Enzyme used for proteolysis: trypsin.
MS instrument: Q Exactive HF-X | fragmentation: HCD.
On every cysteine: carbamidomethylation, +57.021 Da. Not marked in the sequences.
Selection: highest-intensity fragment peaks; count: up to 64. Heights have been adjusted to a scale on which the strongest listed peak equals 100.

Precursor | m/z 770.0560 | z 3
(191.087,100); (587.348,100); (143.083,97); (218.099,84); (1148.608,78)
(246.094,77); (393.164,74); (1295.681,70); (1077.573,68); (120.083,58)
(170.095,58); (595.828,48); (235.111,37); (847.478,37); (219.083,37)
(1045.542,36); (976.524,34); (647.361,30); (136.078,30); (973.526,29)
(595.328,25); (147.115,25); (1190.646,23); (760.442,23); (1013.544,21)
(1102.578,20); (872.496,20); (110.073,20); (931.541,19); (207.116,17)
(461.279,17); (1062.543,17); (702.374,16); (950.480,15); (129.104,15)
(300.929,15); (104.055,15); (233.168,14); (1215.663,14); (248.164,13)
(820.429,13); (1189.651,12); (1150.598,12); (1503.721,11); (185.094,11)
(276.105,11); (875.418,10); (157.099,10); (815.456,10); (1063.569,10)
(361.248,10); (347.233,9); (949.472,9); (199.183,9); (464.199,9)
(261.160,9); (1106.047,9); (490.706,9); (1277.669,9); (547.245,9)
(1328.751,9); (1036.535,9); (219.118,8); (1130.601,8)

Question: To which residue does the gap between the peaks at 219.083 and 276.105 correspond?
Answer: The peaks are 57.022 apart, matching glycine (G) with residue mass 57.021.

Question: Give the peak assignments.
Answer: [(147.115, "y1"), (248.164, "y2"), (361.248, "y3"), (587.348, "y5"), (702.374, "y6"), (815.456, "y7"), (973.526, "y9"), (1102.578, "y10"), (1215.663, "y11"), (1328.751, "y12"), (1045.542, "y19++"), (219.083, "b2"), (276.105, "b3"), (490.706, "b9++"), (547.245, "b10++"), (129.104, "y1-H2O"), (1013.544, "y19-CH4SO++"), (1036.535, "y19-H2O++"), (191.087, "a2"), (104.055, "imm M"), (110.073, "imm H"), (136.078, "imm Y")]

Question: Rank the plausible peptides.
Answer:
#1 SMGSM[Oxidation]VAYHLLETGLDPELTK [99%]